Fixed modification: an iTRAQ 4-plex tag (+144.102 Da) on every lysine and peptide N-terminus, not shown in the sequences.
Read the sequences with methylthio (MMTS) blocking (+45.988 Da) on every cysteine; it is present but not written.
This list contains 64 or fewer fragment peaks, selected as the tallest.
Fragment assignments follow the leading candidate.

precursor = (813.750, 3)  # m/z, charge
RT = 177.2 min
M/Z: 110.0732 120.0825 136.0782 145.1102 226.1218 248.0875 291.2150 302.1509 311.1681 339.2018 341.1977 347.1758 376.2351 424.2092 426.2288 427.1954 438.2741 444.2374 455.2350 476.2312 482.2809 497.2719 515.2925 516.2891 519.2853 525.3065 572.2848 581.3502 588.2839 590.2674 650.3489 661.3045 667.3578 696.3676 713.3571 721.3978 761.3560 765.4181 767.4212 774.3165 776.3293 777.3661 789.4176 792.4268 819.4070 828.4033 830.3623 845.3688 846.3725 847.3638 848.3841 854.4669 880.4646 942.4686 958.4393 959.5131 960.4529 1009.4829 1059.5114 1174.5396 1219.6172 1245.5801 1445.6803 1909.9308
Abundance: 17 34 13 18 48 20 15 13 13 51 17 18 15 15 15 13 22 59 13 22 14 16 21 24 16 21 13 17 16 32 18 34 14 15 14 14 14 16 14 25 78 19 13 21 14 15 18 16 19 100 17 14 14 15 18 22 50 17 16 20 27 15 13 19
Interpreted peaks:
248.0875	y2
476.2312	b3
590.2674	b4
661.3045	b5
776.3293	b6
847.3638	b7
960.4529	b8
1059.5114	b9
1174.5396	b10
1245.5801	b11
1445.6803	b13
880.4646	y8-NH3
311.1681	int PVN
339.2018	int PQL
426.2288	int LSPQ
Best match: AMENADALVDALSPQLVIPVND - very strong, 99%
Modified residues: only the fixed ones
Molecular formula: C103[13C]3H175N26[15N]O36S
Theoretical neutral mass: 2438.2485 Da
Intensity explained: 35%
Backbone bonds with an ion: 11 of 21
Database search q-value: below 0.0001
Protein match: Heavy metal-binding domain-containing protein (DN052_15690, A0A2W1KE08)
Stretches of unproven order: A1-E3, L12-S13, P14-V20, N21-D22

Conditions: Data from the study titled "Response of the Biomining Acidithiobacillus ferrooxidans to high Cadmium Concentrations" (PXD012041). The sample derives from Acidithiobacillus ferrooxidans ATCC 53993. Sample details: strain: ATCC 53993; material: cells; itraq mix: control (114), adapted to 100 mM CdSO4 (115), 60 min shock in 75 mM CdSO4 (116). Digest: trypsin. Tandem mass spectra were obtained on TripleTOF 5600.